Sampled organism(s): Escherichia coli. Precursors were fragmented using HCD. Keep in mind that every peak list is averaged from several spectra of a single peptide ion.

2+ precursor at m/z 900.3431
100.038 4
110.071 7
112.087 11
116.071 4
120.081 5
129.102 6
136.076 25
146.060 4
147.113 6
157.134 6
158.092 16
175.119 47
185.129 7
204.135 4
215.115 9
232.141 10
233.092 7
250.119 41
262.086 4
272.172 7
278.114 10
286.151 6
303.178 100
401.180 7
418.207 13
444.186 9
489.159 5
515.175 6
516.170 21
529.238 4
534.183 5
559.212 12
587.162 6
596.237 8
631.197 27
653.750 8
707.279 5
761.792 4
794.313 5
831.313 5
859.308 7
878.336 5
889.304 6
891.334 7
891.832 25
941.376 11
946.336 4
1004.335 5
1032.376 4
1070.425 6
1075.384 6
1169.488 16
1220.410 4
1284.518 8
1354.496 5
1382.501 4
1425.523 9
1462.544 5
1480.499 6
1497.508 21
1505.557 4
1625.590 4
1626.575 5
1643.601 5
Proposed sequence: NYTDDVEFSC(cam)EDAGR and a sodium ion in place of a proton (+21.982 Da), position not fixed by the fragments (confident, 99%)
Source protein: 2-isopropylmalate synthase (leuA, P09151)
Protein's organism: Escherichia coli
Peak annotations: {"Imm-R-NH3": 112.087, "Imm-F": 120.081, "Imm-Y": 136.076, "y1-NH3": 158.092, "y1": 175.119, "y2-NH3": 215.115, "y2": 232.141, "a2": 250.119, "b2": 278.114, "y3-NH3": 286.151, "y3": 303.178, "y4-NH3": 401.180, "y4": 418.207, "b4": 516.170, "y5-H2O": 529.238, "b5": 631.197, "y6": 707.279, "y13²⁺": 761.792, "y7": 794.313, "a7": 831.313, "b7": 859.308, "parent-H2O²⁺": 891.334, "parent-NH3²⁺": 891.832, "y8": 941.376, "y9": 1070.425, "y10": 1169.488, "y11": 1284.518, "b12": 1497.508, "y13-NH3": 1505.557}